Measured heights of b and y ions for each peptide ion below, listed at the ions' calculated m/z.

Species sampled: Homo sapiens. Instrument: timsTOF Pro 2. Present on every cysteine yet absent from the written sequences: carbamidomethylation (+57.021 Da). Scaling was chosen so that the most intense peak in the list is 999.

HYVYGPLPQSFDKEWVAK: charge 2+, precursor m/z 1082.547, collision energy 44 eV
-----
400.198 (951) <b3>
563.261 (999) <b4>
620.283 (397) <b5>
632.340 (770) <y5>
830.420 (951) <b7>
1109.563 (770) <y9>
-----

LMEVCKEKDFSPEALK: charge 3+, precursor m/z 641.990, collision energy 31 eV
-----
245.132 (220) <b2>
260.197 (444) <y2>
331.234 (208) <y3>
374.174 (530) <b3>
460.277 (363) <y4>
473.243 (224) <b4>
509.757 (999) <b8(2+)>
517.779 (453) <y9(2+)>
557.329 (241) <y5>
567.270 (620) <b9(2+)>
633.273 (371) <b5>
640.804 (94) <b10(2+)>
644.361 (347) <y6>
684.320 (412) <b11(2+)>
726.364 (546) <y12(2+)>
775.898 (587) <y13(2+)>
791.430 (420) <y7>
797.368 (98) <b13(2+)>
832.887 (347) <b14(2+)>
840.419 (791) <y14(2+)>
890.411 (269) <b7>
905.939 (787) <y15(2+)>
906.457 (616) <y8>
1034.552 (159) <y9>
-----

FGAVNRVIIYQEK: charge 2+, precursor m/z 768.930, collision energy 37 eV
-----
276.134 (496) <b3>
276.155 (887) <y2>
375.203 (855) <b4>
404.214 (663) <y3>
489.246 (647) <b5>
567.277 (671) <y4>
645.347 (639) <b6>
680.361 (488) <y5>
744.415 (320) <b7>
857.499 (703) <b8>
970.583 (999) <b9>
1048.615 (440) <y8>
1133.647 (527) <b10>
1261.705 (767) <b11>
1261.726 (80) <y10>
-----

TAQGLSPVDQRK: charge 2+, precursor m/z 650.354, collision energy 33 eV
-----
301.151 (999) <b3>
358.172 (660) <b4>
431.272 (912) <y3>
471.256 (886) <b5>
546.299 (382) <y4>
558.288 (730) <b6>
742.421 (634) <y6>
754.409 (469) <b8>
829.453 (712) <y7>
869.436 (599) <b9>
999.558 (834) <y9>
1127.617 (756) <y10>
1153.596 (513) <b11>
-----

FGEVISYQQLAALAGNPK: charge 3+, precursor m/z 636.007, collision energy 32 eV
-----
244.166 (356) <y2>
334.140 (437) <b3>
358.208 (239) <y3>
415.230 (293) <y4>
433.208 (416) <b4>
486.267 (999) <y5>
546.292 (643) <b5>
555.817 (176) <y11(2+)>
599.351 (679) <y6>
633.324 (290) <b6>
670.388 (574) <y7>
737.407 (377) <y14(2+)>
741.425 (835) <y8>
796.388 (239) <b7>
854.509 (389) <y9>
924.446 (302) <b8>
982.568 (344) <y10>
1052.505 (203) <b9>
1110.627 (129) <y11>
1236.626 (27) <b11>
1273.690 (221) <y12>
1307.663 (203) <b12>
-----

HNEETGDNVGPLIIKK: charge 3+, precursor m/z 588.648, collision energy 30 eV
-----
252.109 (178) <b2>
275.208 (314) <y2>
306.125 (334) <b5(2+)>
356.260 (104) <y6(2+)>
381.152 (126) <b3>
384.771 (228) <y7(2+)>
388.292 (56) <y3>
392.149 (178) <b7(2+)>
434.305 (254) <y8(2+)>
449.170 (388) <b8(2+)>
491.326 (338) <y9(2+)>
498.704 (661) <b9(2+)>
501.376 (137) <y4>
510.194 (186) <b4>
527.215 (19) <b10(2+)>
548.840 (163) <y10(2+)>
611.242 (243) <b5>
614.460 (30) <y5>
627.874 (297) <y12(2+)>
632.284 (186) <b12(2+)>
668.263 (375) <b6>
688.826 (212) <b13(2+)>
692.396 (245) <y13(2+)>
711.513 (275) <y6>
745.368 (273) <b14(2+)>
768.534 (667) <y7>
783.290 (399) <b7>
809.415 (163) <b15(2+)>
813.938 (219) <y15(2+)>
867.603 (204) <y8>
897.333 (999) <b8>
996.402 (173) <b9>
1053.423 (108) <b10>
1096.672 (78) <y10>
1263.560 (325) <b12>
-----

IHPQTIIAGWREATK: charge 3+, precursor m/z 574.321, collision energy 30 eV
-----
248.160 (20) <y2>
251.150 (95) <b2>
319.198 (28) <y3>
345.700 (59) <b6(2+)>
348.203 (14) <b3>
402.242 (16) <b7(2+)>
424.225 (30) <y7(2+)>
437.761 (16) <b8(2+)>
448.240 (21) <y4>
459.743 (27) <y8(2+)>
476.262 (23) <b4>
516.285 (23) <y9(2+)>
559.311 (20) <b10(2+)>
572.827 (27) <y10(2+)>
577.309 (61) <b5>
604.341 (32) <y5>
623.351 (22) <y11(2+)>
637.362 (28) <b11(2+)>
687.380 (27) <y12(2+)>
690.393 (65) <b6>
701.883 (44) <b12(2+)>
735.907 (999) <y13(2+)>
737.402 (40) <b13(2+)>
787.926 (34) <b14(2+)>
790.421 (48) <y6>
803.477 (36) <b7>
804.436 (54) <y14(2+)>
847.442 (64) <y7>
874.515 (5) <b8>
918.479 (105) <y8>
931.536 (9) <b9>
1031.563 (64) <y9>
1117.615 (2) <b10>
1144.647 (24) <y10>
1245.695 (31) <y11>
1373.754 (11) <y12>
-----

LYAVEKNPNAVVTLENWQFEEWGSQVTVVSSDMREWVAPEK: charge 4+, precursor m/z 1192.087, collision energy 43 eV
-----
277.155 (561) <b2>
348.192 (561) <b3>
373.208 (53) <y3>
515.272 (609) <b9(2+)>
550.790 (561) <b10(2+)>
576.303 (106) <b5>
600.325 (585) <b11(2+)>
649.859 (881) <b12(2+)>
700.383 (692) <b13(2+)>
704.398 (319) <b6>
717.838 (751) <y12(2+)>
767.372 (698) <y13(2+)>
818.441 (526) <b7>
821.446 (999) <b15(2+)>
878.467 (408) <b16(2+)>
916.964 (355) <y16(2+)>
971.507 (768) <b17(2+)>
980.993 (692) <y17(2+)>
1029.536 (408) <b9>
1035.536 (698) <b18(2+)>
1053.020 (556) <y19(2+)>
1100.573 (378) <b10>
1146.060 (384) <y20(2+)>
1173.592 (360) <b20(2+)>
1199.642 (207) <b11>
1210.581 (775) <y21(2+)>
1238.113 (384) <b21(2+)>
1275.103 (183) <y22(2+)>
1298.710 (414) <b12>
1331.153 (266) <b22(2+)>
1348.637 (609) <y23(2+)>
1399.758 (367) <b13>
1412.666 (408) <y24(2+)>
1505.706 (680) <y25(2+)>
1562.727 (426) <y26(2+)>
1567.267 (662) <b27(2+)>
1627.248 (627) <y27(2+)>
-----

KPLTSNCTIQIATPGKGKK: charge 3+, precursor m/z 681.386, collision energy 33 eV
-----
332.229 (719) <y3>
393.745 (999) <y8(2+)>
450.287 (697) <y9(2+)>
614.398 (395) <y6>
628.837 (963) <b11(2+)>
641.362 (618) <b6>
664.356 (539) <b12(2+)>
715.446 (740) <y7>
786.483 (266) <y8>
801.392 (467) <b7>
899.567 (855) <y9>
902.440 (309) <b8>
909.001 (819) <y17(2+)>
957.527 (862) <y18(2+)>
1015.524 (460) <b9>
1027.626 (72) <y10>
1140.710 (597) <y11>
-----

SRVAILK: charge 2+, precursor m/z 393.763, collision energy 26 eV
-----
244.140 (225) <b2>
260.197 (340) <y2>
414.246 (423) <b4>
444.318 (79) <y4>
527.330 (543) <b5>
543.386 (209) <y5>
640.414 (999) <b6>
699.488 (157) <y6>
-----

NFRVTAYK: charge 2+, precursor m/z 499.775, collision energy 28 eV
-----
310.176 (463) <y2>
381.213 (531) <y3>
418.220 (710) <b3>
482.261 (479) <y4>
517.288 (442) <b4>
581.329 (552) <y5>
618.336 (426) <b5>
689.373 (999) <b6>
737.430 (273) <y6>
852.436 (552) <b7>
884.499 (352) <y7>
-----

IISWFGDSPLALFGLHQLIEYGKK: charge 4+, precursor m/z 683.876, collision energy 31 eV
-----
495.293 (344) <y4>
500.287 (384) <b4>
614.856 (287) <y10(2+)>
624.335 (493) <y5>
643.367 (109) <y11(2+)>
647.355 (230) <b5>
704.377 (275) <b6>
716.901 (999) <y12(2+)>
737.419 (267) <y6>
773.443 (243) <y13(2+)>
808.962 (477) <y14(2+)>
819.404 (166) <b7>
850.503 (400) <y7>
865.504 (510) <y15(2+)>
906.436 (295) <b8>
914.030 (332) <y16(2+)>
957.546 (445) <y17(2+)>
978.562 (348) <y8>
998.538 (251) <b18(2+)>
1015.060 (315) <y18(2+)>
1043.570 (324) <y19(2+)>
1115.621 (453) <y9>
1116.572 (425) <b10>
1117.104 (607) <y20(2+)>
1119.602 (328) <b20(2+)>
1187.609 (210) <b11>
1432.795 (368) <y12>
-----

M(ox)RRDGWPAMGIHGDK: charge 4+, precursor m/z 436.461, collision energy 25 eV
-----
131.574 (52) <y2(2+)>
316.650 (999) <b5(2+)>
319.161 (110) <y3>
409.690 (878) <b6(2+)>
456.220 (745) <y4>
458.216 (779) <b7(2+)>
463.232 (970) <y9(2+)>
493.735 (941) <b8(2+)>
556.271 (572) <y10(2+)>
559.255 (745) <b9(2+)>
569.304 (820) <y5>
587.766 (826) <b10(2+)>
626.326 (497) <y6>
757.366 (341) <y7>
828.403 (485) <y8>
925.456 (139) <y9>
-----